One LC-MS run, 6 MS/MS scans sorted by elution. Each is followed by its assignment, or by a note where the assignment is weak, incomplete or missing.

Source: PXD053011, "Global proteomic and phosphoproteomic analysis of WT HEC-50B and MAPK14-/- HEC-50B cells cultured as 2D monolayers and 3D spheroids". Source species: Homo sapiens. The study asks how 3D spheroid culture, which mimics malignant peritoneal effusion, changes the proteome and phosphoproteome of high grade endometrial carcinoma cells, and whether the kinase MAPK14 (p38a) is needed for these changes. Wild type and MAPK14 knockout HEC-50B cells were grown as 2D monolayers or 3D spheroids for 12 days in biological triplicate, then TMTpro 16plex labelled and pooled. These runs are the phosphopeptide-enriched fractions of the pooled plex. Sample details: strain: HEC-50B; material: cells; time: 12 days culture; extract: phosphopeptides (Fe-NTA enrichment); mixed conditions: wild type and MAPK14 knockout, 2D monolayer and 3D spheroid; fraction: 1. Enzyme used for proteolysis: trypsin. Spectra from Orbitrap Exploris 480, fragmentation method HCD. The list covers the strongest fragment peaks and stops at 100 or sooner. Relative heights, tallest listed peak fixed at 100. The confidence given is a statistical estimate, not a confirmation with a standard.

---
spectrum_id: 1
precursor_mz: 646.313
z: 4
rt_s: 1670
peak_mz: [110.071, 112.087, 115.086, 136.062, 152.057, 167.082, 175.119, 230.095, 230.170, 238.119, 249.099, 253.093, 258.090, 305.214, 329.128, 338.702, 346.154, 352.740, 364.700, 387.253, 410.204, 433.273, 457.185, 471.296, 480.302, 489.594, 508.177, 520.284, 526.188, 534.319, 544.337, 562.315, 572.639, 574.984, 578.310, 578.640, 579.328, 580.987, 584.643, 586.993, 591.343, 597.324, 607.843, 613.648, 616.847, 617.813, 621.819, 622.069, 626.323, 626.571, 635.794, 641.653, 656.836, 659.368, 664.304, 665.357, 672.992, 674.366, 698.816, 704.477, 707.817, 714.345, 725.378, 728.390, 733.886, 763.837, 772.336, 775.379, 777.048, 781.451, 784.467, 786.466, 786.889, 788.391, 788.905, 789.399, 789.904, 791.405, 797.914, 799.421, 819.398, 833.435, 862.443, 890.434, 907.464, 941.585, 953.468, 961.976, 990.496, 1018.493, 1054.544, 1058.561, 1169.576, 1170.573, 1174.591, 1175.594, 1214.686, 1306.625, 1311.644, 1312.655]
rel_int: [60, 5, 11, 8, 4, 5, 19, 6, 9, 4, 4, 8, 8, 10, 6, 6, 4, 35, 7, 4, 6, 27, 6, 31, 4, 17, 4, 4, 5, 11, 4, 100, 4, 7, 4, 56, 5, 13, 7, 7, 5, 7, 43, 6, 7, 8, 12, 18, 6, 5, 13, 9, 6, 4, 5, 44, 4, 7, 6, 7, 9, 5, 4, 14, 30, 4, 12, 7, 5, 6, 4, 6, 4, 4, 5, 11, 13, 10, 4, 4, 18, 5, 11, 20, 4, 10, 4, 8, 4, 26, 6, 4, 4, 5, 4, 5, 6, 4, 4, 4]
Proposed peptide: [TMTpro]-QEPC[Carbamidomethyl]AQHN[Deamidated]GSEPAS[Phospho]PK[TMTpro]R [90%]
Modifications: a TMTpro tag on the N-terminus, carbamidomethylation on C4, deamidation on N8, phosphorylation on S14 and a TMTpro tag on K16 | Calculated mass: 2581.2241 Da | Explained intensity: 63%
Fragment annotation: H immonium at 110.071 | R-NH3 immonium at 112.087 | y1 at 175.119 | internal PC[Carbamidomethyl]-CO at 230.095 | internal HN[Deamidated] at 253.093 | internal PC[Carbamidomethyl] at 258.090 | cleaved tag at 305.214 | internal PC[Carbamidomethyl]A at 329.128 | y3++ at 352.740 | y4-H3PO4++ at 387.253 | b1 at 433.273 | internal PC[Carbamidomethyl]AQ at 457.185 | y6-H3PO4++ at 471.296 | y6++ at 520.284 | a2 at 534.319 | b2 at 562.315 | y8-H3PO4++ at 579.328 | y9-H3PO4++ at 607.843 | parent-H3PO4++++ at 621.819 | parent-H3PO4++++ isotope at 622.069 | b8++ at 635.794 | y9++ at 656.836 | b3 at 659.368 | b9++ at 664.304 | y10-H3PO4++ at 665.357 | b10-H2O++ at 698.816 | y3 at 704.477 | b10++ at 707.817 | y10++ at 714.345 | y11-H3PO4++ at 733.886 | b11++ at 772.336 | a4 at 791.405 | y12-H3PO4++ at 797.914 | b4 at 819.398 | y13-H3PO4++ at 833.435 | a5 at 862.443 | b5 at 890.434 | y6-H3PO4 at 941.585 | y15-H3PO4++ at 961.976 | a6 at 990.496 | b6 at 1018.493 | y9-H3PO4 at 1214.686 | y9 at 1312.655

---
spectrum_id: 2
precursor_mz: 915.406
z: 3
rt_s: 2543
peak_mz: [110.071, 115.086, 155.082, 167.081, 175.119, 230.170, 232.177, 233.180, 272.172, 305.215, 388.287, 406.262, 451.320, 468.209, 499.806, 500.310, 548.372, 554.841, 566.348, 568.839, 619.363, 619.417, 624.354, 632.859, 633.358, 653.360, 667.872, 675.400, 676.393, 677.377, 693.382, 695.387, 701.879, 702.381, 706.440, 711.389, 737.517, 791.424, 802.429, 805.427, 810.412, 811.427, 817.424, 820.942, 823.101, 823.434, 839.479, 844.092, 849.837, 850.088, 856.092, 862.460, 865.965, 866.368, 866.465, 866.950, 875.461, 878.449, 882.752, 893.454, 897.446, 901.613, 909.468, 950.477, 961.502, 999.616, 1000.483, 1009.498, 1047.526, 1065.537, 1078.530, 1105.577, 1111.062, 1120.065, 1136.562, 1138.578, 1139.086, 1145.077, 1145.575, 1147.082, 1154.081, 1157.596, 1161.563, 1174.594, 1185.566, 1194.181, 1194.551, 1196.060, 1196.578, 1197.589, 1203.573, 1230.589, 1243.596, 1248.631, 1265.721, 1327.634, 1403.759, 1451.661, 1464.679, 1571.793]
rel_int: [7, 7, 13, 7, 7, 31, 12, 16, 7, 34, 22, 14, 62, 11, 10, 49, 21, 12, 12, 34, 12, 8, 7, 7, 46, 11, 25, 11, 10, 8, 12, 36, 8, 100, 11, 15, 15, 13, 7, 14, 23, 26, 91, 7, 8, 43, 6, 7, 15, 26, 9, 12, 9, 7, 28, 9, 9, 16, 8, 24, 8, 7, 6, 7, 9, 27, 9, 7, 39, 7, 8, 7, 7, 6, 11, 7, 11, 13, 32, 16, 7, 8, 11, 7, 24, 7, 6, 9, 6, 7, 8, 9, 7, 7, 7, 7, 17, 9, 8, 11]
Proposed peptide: [TMTpro]-K[TMTpro]FDHES[Phospho]S[Phospho]PGT[Phospho]DEDK[TMTpro] [98%]
Modifications: a TMTpro tag on the N-terminus, a TMTpro tag on K1, phosphorylation on S6, phosphorylation on S7, phosphorylation on T10 and a TMTpro tag on K14 | Calculated mass: 2743.2002 Da | Explained intensity: 30%
Fragment annotation: H immonium at 110.071 | cleaved tag at 305.215 | y1 at 451.320 | b3++ at 500.310 | y2 at 566.348 | b4++ at 568.839 | b5-H2O++ at 624.354 | b5++ at 633.358 | b6-H3PO4++ at 667.872 | y3-H2O at 677.377 | y3 at 695.387 | b1 at 737.517 | y4 at 810.412 | parent-H3PO4+++ at 882.752 | y5-H3PO4 at 893.454 | y6-H3PO4 at 950.477 | b3 at 999.616 | y7-H3PO4 at 1047.526 | b5 at 1265.721

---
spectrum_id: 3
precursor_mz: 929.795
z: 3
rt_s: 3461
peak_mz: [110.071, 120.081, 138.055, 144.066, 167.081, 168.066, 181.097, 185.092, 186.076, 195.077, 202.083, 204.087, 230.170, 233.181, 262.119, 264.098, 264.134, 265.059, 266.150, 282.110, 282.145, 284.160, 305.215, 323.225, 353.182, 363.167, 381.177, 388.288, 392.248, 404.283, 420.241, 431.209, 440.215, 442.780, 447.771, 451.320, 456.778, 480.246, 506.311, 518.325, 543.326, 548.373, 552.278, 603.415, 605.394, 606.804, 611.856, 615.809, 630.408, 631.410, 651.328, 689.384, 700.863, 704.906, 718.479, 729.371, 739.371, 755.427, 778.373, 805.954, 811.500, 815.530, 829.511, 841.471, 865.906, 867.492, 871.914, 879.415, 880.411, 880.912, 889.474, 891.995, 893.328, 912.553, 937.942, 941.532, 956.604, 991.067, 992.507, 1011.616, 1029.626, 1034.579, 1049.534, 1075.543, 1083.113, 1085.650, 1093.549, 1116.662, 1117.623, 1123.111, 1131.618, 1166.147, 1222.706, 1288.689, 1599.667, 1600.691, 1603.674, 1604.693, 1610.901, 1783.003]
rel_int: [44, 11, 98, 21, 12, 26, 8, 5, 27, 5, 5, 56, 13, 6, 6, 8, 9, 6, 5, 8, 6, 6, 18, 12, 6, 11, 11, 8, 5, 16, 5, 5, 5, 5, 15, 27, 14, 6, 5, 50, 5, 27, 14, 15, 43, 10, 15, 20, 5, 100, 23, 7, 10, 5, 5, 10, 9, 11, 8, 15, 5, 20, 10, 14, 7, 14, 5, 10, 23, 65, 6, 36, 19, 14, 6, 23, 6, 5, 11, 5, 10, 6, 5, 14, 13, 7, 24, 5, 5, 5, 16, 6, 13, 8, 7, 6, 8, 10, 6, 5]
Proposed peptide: [TMTpro]-SC[Carbamidomethyl]PETLTHAVGMSES[Phospho]PIGPK[TMTpro] at M+1 [95%]
Modifications: a TMTpro tag on the N-terminus, carbamidomethylation on C2, phosphorylation on S15 and a TMTpro tag on K20 | Calculated mass: 2785.3677 Da | Explained intensity: 26%
Fragment annotation: H immonium at 110.071 | cleaved tag at 305.215 | b1 at 392.248 | y6-H3PO4++ at 442.780 | y1 at 451.320 | y2 at 548.373 | b2 at 552.278 | y3 at 605.394 | b8-H2O++ at 606.804 | b8++ at 615.809 | b9++ at 651.328 | b10++ at 700.863 | y4 at 718.479 | b11++ at 729.371 | b4 at 778.373 | y5 at 815.530 | b5 at 879.415 | b5 isotope at 880.411 | b6 at 992.507 | b7-H2O at 1075.543 | b7 at 1093.549 | y10-H3PO4 at 1288.689

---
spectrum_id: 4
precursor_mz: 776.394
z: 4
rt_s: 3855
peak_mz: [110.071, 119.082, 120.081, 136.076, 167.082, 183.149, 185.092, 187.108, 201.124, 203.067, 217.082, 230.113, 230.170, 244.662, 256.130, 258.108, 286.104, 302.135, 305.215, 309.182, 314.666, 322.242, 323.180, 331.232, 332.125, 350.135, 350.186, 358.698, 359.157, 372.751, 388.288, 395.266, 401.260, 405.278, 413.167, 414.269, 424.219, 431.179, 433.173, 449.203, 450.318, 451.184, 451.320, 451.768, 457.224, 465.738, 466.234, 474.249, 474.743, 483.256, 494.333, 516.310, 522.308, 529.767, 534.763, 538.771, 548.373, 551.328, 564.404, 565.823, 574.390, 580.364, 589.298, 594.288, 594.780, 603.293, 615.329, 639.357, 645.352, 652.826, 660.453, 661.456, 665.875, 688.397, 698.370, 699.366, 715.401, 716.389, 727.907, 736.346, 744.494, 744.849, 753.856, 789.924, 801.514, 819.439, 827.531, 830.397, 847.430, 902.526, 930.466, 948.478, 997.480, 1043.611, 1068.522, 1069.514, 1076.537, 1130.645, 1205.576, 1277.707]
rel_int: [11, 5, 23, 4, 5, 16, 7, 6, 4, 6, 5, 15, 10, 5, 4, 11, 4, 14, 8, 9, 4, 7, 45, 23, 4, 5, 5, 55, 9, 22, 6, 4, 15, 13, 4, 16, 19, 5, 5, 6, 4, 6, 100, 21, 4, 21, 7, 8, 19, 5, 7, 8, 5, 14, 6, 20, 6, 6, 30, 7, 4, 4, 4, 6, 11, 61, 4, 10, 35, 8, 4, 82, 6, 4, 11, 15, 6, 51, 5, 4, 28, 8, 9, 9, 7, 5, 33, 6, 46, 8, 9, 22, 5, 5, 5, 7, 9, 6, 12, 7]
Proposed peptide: [TMTpro]-YETPSDAIEVIS[Phospho]PASSPAPPQEK[TMTpro] at M+1 [25%] / [TMTpro]-YETPSDAIEVISPASS[Phospho]PAPPQEK[TMTpro] at M+1 [20%] / [TMTpro]-YETPSDAIEVISPAS[Phospho]SPAPPQEK[TMTpro] at M+1 [5%]
Fragment annotation for the leading candidate: Y immonium at 136.076 | cleaved tag at 305.215 | y1 at 451.320 | y5++ at 451.768 | y2 at 580.364 | b3 at 698.370 | y5 at 902.526 | b6 at 997.480 | b7 at 1068.522

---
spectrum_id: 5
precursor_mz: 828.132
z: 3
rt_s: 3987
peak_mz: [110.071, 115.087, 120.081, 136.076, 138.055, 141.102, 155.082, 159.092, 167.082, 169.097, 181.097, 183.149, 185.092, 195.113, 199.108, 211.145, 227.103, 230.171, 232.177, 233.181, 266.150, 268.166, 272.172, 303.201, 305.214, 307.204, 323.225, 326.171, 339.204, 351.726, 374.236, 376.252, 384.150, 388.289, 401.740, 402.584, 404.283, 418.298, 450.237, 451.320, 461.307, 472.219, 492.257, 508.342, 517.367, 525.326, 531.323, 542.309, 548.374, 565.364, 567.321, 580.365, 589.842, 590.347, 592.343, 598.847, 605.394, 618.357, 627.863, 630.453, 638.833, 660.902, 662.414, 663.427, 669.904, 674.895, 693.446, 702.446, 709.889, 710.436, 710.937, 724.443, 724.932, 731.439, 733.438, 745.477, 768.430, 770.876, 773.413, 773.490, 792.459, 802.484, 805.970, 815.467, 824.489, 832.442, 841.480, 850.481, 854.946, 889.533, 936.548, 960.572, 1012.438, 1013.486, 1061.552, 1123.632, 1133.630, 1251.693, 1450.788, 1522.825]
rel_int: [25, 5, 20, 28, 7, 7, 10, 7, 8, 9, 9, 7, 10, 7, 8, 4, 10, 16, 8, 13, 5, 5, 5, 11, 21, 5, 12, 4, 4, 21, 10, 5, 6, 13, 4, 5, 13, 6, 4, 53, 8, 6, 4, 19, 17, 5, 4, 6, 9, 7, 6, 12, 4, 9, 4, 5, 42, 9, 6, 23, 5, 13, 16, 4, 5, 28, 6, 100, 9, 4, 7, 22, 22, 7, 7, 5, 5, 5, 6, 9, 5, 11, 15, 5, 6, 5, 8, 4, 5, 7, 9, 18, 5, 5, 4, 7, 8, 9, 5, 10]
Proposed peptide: [TMTpro]-S[Phospho]GK[TMTpro]WEGLVYAPPGK[TMTpro] at M+1 [99%]
Modifications: a TMTpro tag on the N-terminus, phosphorylation on S1, a TMTpro tag on K3 and a TMTpro tag on K14 | Calculated mass: 2480.3650 Da | Explained intensity: 40%
Fragment annotation: Y immonium at 136.076 | W immonium at 159.092 | internal APP at 266.150 | y3++ at 303.201 | cleaved tag at 305.214 | y4++ at 351.726 | y1 at 451.320 | b1 at 472.219 | y2 at 508.342 | b4-H3PO4++ at 525.326 | b5-H3PO4++ at 589.842 | b5-H3PO4++ isotope at 590.347 | y3 at 605.394 | b6-H3PO4++ at 618.357 | b5++ at 638.833 | b7-H3PO4++ at 674.895 | y4 at 702.446 | b8++ at 773.413 | y5 at 773.490 | b9-H3PO4++ at 805.970 | b10-H3PO4++ at 841.480 | b9++ at 854.946 | y6 at 936.548

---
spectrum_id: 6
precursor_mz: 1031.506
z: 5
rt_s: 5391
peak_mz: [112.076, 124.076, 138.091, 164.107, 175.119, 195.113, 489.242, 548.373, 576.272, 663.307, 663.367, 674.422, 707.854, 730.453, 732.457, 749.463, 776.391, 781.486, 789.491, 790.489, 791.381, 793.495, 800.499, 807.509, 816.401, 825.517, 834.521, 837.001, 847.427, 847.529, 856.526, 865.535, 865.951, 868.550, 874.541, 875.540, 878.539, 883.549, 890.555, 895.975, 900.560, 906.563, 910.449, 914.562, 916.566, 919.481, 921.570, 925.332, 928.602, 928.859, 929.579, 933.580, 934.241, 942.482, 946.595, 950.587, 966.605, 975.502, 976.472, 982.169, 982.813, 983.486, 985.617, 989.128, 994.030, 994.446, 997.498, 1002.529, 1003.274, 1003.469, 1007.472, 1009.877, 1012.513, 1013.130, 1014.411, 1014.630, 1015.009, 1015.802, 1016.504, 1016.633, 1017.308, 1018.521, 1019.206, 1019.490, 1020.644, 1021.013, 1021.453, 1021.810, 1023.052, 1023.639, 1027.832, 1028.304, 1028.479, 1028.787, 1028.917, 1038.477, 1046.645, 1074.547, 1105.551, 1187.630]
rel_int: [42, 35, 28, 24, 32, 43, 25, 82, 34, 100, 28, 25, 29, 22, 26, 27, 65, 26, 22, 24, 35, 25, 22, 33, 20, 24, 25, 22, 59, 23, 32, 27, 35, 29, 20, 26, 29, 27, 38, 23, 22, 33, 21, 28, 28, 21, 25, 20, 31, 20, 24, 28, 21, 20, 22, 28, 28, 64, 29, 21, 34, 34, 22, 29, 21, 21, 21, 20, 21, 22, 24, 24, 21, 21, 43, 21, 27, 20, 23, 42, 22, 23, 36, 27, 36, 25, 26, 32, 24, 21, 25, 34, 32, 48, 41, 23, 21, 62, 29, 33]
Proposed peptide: [TMTpro]-AASEQQADTS[Phospho]GGDS[Phospho]PK[TMTpro]DESK[TMTpro]PPFSYAQLIVQAISSAQDR at M+1 [20%] / [TMTpro]-AASEQQADTSGGDS[Phospho]PK[TMTpro]DESK[TMTpro]PPFS[Phospho]YAQLIVQAISSAQDR at M+1 [15%] / [TMTpro]-AASEQQADTSGGDS[Phospho]PK[TMTpro]DES[Phospho]K[TMTpro]PPFSYAQLIVQAISSAQDR at M+1 [15%] / [TMTpro]-AASEQQADT[Phospho]SGGDS[Phospho]PK[TMTpro]DESK[TMTpro]PPFSYAQLIVQAISSAQDR at M+1 [10%]
Fragment annotation for the leading candidate: y1 at 175.119 | y4 at 489.242 | y5 at 576.272 | y6 at 663.307 | b4 at 663.367 | y7 at 776.391 | y8 at 847.427 | b6 at 919.481 | y9 at 975.502 | y10 at 1074.547 | b8 at 1105.551 | y11 at 1187.630